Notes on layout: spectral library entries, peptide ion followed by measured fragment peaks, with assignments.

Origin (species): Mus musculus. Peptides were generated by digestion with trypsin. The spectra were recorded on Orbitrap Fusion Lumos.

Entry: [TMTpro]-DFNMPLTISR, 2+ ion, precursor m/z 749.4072
- 1078.570 / 100 [y9]
- 1337.671 / 86
- 812.393 / 53 [b4]
- 1336.669 / 37
- 681.352 / 35 [b3]
- 686.420 / 32 [y6]
- 175.119 / 30 [y1]
- 420.242 / 24 [b1]
- 1087.610 / 18
- 323.225 / 18
- 230.170 / 18
- 294.181 / 17
- 622.355 / 15
- 1319.647 / 13
- 1268.643 / 12
- 305.214 / 11 [intact tag]
- 669.394 / 11 [y6-NH3]
- 551.319 / 11
- 452.250 / 10
- 817.458 / 10 [y7]
- 784.398 / 9 [a4]
- 931.501 / 9 [y8]
- 1022.532 / 9 [b6]
- 451.320 / 9
- 110.071 / 8
- 1479.794 / 8
- 1105.568 / 8 [b7-H2O]
- 245.124 / 8 [y2-NH3]
- 693.393 / 7
- 1193.599 / 7
- 183.149 / 7 [internal PL-CO]
- 262.151 / 7 [y2]
- 1123.579 / 7 [b7]
- 873.478 / 7
- 211.144 / 6 [internal PL]
- 347.217 / 6
- 476.284 / 6 [y4]
- 261.124 / 6
- 653.358 / 6 [a3]
- 567.308 / 6 [b2]
P(correct): 99%